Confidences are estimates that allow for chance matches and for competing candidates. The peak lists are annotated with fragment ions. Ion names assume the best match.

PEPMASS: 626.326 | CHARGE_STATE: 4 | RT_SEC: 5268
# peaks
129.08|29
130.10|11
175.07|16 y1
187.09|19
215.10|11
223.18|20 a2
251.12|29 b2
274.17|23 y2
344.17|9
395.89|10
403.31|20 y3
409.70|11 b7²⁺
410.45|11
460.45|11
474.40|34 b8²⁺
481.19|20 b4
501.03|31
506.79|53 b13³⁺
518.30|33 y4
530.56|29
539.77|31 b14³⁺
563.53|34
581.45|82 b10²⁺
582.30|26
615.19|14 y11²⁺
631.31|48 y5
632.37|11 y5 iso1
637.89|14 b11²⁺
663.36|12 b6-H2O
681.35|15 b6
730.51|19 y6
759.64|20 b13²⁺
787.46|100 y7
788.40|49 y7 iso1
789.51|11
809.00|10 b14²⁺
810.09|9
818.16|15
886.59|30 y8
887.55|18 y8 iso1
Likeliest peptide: HLDDVTHEVDIKDVVGVIDEVR
Confidence: 0.99
Calculated mass: 2501.2762 Da; Explained intensity: 73%; Bond coverage: 16 of 21; From protein: Alcohol dehydrogenase (MSMEG_2079, A0QU52); Protein positions: 295-316; Organism: Mycolicibacterium smegmatis; Precursor neutral mass: 2501.275 Da

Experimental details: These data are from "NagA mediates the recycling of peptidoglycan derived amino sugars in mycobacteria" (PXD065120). Sampled organism(s): Mycolicibacterium smegmatis. Proteins were cut into peptides with trypsin. The measurements were made on Orbitrap Fusion. Fragment masses are of low resolution, good to about 0.5 m/z.